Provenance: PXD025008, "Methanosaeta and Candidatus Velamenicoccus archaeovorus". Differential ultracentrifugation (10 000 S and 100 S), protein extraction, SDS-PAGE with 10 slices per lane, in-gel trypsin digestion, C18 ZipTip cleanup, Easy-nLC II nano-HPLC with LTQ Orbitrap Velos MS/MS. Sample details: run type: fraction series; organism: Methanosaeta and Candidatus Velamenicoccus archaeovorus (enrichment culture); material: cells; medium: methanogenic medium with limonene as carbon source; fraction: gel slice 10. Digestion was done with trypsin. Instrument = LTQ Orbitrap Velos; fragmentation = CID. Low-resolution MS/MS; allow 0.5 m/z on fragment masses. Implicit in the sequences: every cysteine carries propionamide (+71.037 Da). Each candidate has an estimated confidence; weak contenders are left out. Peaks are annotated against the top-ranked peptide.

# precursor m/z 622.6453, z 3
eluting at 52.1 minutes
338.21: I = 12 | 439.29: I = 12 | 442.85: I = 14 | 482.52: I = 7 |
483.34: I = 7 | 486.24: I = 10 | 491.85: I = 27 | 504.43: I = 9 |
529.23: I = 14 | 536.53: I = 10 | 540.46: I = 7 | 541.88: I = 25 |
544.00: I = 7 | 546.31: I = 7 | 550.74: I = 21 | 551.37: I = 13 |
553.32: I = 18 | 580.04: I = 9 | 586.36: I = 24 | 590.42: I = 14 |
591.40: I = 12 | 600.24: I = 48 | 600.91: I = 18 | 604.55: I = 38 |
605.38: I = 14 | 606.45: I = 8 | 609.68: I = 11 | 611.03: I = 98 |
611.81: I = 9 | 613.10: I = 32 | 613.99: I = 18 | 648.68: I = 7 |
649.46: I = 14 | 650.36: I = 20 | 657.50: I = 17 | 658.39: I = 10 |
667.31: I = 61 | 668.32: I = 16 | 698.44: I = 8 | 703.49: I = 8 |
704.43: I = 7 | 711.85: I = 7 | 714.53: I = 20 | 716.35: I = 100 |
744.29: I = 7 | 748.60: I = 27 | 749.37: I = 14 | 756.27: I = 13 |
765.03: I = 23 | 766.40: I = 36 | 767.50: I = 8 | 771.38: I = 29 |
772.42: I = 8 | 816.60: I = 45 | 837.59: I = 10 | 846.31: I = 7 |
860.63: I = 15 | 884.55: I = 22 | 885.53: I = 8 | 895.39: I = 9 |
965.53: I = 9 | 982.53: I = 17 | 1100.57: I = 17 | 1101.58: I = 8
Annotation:
* 338.21 = y2
* 439.29 = y3
* 442.85 = b8²⁺
* 486.24 = b9²⁺
* 491.85 = y8²⁺
* 529.23 = b5
* 541.88 = b10-H2O²⁺
* 550.74 = b10²⁺
* 553.32 = y4
* 600.24 = b11²⁺
* 604.55 = y10²⁺
* 657.50 = b12²⁺
* 667.31 = y5
* 668.32 = y5 iso1
* 714.53 = b13²⁺
* 765.03 = b14²⁺
* 766.40 = y6
* 767.50 = y6 iso1
* 771.38 = b7
* 772.42 = b7 iso1
* 837.59 = b15-H2O²⁺
* 846.31 = b15²⁺
* 884.55 = b8
* 885.53 = b8 iso1
* 895.39 = y7
* 982.53 = y8
* 1100.57 = b10
* 1101.58 = b10 iso1
Top candidate: KDEGVELLSEVNNTYR (secure)
Mods: none; Calculated mass: 1864.9167 Da; Cleavages seen: 11 of 15; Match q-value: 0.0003; Residues whose order the peaks leave open: K1-V5